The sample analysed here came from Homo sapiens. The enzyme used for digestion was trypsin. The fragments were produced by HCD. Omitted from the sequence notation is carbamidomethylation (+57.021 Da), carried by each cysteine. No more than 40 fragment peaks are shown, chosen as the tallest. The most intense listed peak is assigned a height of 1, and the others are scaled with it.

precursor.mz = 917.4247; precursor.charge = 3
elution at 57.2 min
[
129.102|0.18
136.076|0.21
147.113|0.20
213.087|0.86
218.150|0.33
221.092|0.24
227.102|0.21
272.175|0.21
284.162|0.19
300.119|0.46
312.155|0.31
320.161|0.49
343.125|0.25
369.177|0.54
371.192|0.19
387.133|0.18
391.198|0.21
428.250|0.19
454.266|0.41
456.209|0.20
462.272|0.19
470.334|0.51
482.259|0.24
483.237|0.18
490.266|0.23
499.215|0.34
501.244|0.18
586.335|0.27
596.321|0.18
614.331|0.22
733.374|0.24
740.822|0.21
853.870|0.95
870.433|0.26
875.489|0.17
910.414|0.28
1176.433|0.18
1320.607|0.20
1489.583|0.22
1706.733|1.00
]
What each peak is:
147.11 → y1
218.15 → y2
733.37 → y7
870.43 → y8
1320.61 → y12
740.82 → y13²⁺
1706.73 → y15
853.87 → y15²⁺
910.41 → y16²⁺
343.13 → b3
499.22 → b5
129.10 → y1-H2O
312.16 → internal-PDV
320.16 → internal-YGV
369.18 → internal-PDVG
387.13 → internal-PEC
391.20 → internal-GLYG
482.26 → internal-PDVGL
136.08 → immonium Y
Top hit: [+43.0058]-SPDVGLYGVIPECGETYHSDLAEAK
How sure: 0.90
Mods: carbamylation on the N-terminus
Calculated monoisotopic mass: 2749.2541 Da
Error: -0.7 ppm
Explained intensity: 54%
Backbone bonds with an ion: 10 of 24
Protein: Ras GTPase-activating-like protein IQGAP1 (IQGAP1, P46940)
Residues: 648-672